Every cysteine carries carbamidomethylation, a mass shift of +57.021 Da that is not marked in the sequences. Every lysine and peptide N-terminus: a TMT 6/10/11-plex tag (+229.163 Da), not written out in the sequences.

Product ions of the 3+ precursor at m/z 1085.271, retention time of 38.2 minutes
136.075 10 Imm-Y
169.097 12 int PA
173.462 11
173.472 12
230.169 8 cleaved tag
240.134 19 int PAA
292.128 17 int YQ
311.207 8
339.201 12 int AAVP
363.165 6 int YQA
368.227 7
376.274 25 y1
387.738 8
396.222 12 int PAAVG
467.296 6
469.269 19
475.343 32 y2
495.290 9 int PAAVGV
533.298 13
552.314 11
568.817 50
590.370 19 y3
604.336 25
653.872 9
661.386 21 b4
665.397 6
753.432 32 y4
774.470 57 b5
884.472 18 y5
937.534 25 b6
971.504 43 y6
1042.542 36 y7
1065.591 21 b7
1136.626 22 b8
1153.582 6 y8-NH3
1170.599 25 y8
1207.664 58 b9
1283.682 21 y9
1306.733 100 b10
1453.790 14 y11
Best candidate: GLNFIYQAAVPAAVGVGLLQASMYDVK [almost certain]
Mods: only the fixed ones
Formula: C145[13C]8H243N33[15N]2O40S
Explained intensity: 79%
Bonds covered: 17 of 26
Protein match: Prohibitin (CTHT_0063420, G0SEE1)
Taxon: Chaetomium thermophilum
Precursor neutral mass: 3252.791 Da
Order not fixed by the main ion series: G1-F4, P11-V16, G17-L18

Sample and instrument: Taxonomy: Thermochaetoides thermophila. Experimental condition: strain: CGMCC 3.17990; material: mycelium; medium: CCM medium; time: 3 days growth; temperature: 30, 50 and 55 °C mixed in one TMT set; fraction: 17. Cleavage enzyme: trypsin. Instrument = Q Exactive Plus; fragmentation = HCD.